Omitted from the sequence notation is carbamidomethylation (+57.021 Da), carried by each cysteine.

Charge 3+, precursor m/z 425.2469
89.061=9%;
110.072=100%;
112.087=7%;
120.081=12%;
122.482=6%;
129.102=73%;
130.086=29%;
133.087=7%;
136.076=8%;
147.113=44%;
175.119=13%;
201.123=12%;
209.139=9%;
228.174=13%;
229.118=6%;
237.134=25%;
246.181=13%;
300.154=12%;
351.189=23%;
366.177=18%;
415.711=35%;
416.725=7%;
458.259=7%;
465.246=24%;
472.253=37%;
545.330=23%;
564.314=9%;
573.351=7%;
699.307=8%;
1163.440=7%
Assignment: HVEVVHELLAK, high
PTMs: none
Molecular formula: C58H96N16O16
Calculated mass: 1272.7190 Da
Precursor mass error: -0.1 ppm
Share of listed intensity explained: 74%
Bonds covered: 8 of 10
From protein: Glutamate--tRNA ligase (gltX, Q9A721)
Position in protein: 88-98
Stretches of unproven order: H1-V2, L9-A10
What each peak is:
110.072 → H immonium
129.102 → y1-18
147.113 → y1
472.253 → b8^2
415.711 → b7^2
130.086 → y1-17
237.134 → b2
465.246 → b4
351.189 → b6^2
366.177 → b3
201.123 → y2-17
564.314 → b5
209.139 → a2
229.118 → internal-VE

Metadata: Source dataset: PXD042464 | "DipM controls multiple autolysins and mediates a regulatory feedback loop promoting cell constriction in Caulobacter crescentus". Sample organism: Caulobacter vibrioides. Proteolytic enzyme: trypsin. Instrument and fragmentation method: Q Exactive Plus, HCD.